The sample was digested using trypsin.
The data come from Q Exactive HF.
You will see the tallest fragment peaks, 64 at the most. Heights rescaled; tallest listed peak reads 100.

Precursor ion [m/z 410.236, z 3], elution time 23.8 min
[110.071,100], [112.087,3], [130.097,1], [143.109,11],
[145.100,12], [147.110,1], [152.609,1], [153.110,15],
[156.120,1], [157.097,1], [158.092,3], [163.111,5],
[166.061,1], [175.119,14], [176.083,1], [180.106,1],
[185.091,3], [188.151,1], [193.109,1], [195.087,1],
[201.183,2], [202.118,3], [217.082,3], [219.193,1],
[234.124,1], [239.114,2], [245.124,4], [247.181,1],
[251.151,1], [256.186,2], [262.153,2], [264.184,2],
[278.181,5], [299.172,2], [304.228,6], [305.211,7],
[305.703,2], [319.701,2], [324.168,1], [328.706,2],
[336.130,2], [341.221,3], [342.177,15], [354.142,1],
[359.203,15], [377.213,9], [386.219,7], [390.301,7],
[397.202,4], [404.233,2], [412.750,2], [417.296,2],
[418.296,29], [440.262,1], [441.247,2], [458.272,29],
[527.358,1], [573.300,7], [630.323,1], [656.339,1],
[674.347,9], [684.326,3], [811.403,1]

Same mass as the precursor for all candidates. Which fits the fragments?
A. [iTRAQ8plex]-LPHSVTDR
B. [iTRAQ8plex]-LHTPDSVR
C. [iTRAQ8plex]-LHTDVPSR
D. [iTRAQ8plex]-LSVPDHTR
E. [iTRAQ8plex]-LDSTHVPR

Chosen: C ([iTRAQ8plex]-LHTDVPSR). b and y ion matches: 3 for A, 7 for B, 12 for C, 3 for D and 3 for E.

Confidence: 99%
Peak assignments:
110.071: imm H
112.087: imm R-NH3
157.097: PS-CO internal
158.092: y(1)-NH3
175.119: y(1)
180.106: y(3) 2+
185.091: PS internal
217.082: TD internal
239.114: HT internal
245.124: y(2)-NH3
262.153: y(2)
278.181: b(2) 2+
305.211: cleaved tag
319.701: b(3)-H2O 2+
328.706: b(3) 2+
336.130: HTD-H2O internal
342.177: y(3)-NH3
354.142: HTD internal
359.203: y(3)
377.213: b(4)-H2O 2+
386.219: b(4) 2+
390.301: a(1)
397.202: y(7)-H2O 2+
404.233: prec-H2O 3+
418.296: b(1)
440.262: y(4)-H2O
441.247: y(4)-NH3
458.272: y(4)
527.358: a(2)
573.300: y(5)
656.339: y(6)-H2O
674.347: y(6)
811.403: y(7)